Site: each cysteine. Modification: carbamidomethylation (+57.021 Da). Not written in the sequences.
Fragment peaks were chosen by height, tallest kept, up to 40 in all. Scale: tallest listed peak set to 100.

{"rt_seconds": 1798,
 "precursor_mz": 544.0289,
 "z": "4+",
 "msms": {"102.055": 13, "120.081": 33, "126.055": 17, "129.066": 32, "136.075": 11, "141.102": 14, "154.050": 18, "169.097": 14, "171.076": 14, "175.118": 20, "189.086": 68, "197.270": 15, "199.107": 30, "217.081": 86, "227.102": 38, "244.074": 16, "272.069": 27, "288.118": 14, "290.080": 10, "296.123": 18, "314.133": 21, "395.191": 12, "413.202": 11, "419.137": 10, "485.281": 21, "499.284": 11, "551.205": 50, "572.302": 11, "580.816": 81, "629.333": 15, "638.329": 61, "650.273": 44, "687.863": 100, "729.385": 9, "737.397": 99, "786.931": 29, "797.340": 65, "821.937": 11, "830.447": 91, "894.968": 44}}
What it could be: {"SEAPESVVVDYNNRKPVNR": "near certain, 99%"}
Mods: none; Formula: C92H149N29O32; Share of listed intensity explained: 71%; Bonds covered: 12 of 18; Source protein: Zinc finger and BTB domain-containing protein 10 (ZBTB10, Q96DT7); Location: 469-487; Organism: Homo sapiens; Observed mass: 2172.086 Da
Peak labels:
- 687.863: y11++
- 737.397: y12++
- 830.447: y14++
- 217.081: b2
- 580.816: y9++
- 189.086: a2
- 638.329: y10++
- 894.968: y15++
- 227.102: int(PE)
- 199.107: int(PE-CO)
- 786.931: y13++
- 314.133: int(PES)
- 485.281: y4
- 175.118: y1
- 296.123: int(PES-H2O)
- 629.333: y16+++
- 169.097: int(AP)
- 141.102: int(AP-CO)
- 288.118: b3
- 102.055: immonium E
- 821.937: y14-NH3++
- 572.302: y9-NH3++
- 499.284: y8++
- 136.075: immonium Y
- 413.202: int(PESV)

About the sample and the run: Organism: Homo sapiens. The digest was prepared with trypsin. Fragmentation method: HCD.